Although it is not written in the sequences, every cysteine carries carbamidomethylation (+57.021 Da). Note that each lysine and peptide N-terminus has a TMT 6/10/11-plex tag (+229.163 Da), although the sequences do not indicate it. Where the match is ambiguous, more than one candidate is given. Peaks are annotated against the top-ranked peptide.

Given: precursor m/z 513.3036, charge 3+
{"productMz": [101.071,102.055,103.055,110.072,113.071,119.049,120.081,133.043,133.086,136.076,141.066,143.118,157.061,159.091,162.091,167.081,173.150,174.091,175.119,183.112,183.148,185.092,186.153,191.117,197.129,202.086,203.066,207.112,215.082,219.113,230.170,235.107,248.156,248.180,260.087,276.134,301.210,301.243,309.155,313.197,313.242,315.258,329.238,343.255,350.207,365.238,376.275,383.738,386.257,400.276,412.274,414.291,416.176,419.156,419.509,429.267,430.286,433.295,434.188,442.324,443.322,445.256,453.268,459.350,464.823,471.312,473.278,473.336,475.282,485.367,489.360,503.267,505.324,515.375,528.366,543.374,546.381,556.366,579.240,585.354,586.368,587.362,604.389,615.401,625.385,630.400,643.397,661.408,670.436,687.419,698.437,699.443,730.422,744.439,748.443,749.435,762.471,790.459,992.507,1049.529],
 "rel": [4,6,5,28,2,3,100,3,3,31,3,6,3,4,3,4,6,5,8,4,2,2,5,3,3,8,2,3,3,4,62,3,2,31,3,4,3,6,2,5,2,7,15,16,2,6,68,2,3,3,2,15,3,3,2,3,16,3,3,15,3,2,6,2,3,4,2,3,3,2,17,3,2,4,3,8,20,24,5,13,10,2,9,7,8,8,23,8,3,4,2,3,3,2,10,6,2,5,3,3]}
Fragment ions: y1 +K at 376.275; y2 +L at 489.360; y3 +G at 546.381; y4 +D at 661.408; y5 +S at 748.443; b1 +V at 329.238; b2 +L at 442.324; b3 +N at 556.366; b4 +S at 643.397; b5 +F at 790.459; y5-H2O at 730.422; b4-H2O at 625.385; a1 at 301.243; a3 at 528.366; a4 at 615.401; a5 at 762.471; int. SD at 203.066; int. SF-CO at 207.112; int. SF at 235.107; int. SDG at 260.087; immonium F at 120.081; intact tag at 230.170
Peptide: VLNSFSDGLK
Confidence: 0.99
PTMs: only the fixed ones | Elemental formula: C64[13C]8H118N14[15N]2O20 | Mass error: -1.8 ppm | Stretches of unproven order: none

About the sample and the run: Biological source: Canis lupus familiaris. Sample details: material: cerebrospinal fluid; multiplexed groups: intervertebral disc herniation and healthy control, with pooled internal standard. Proteins were digested with trypsin. Spectra were acquired on Q Exactive Plus.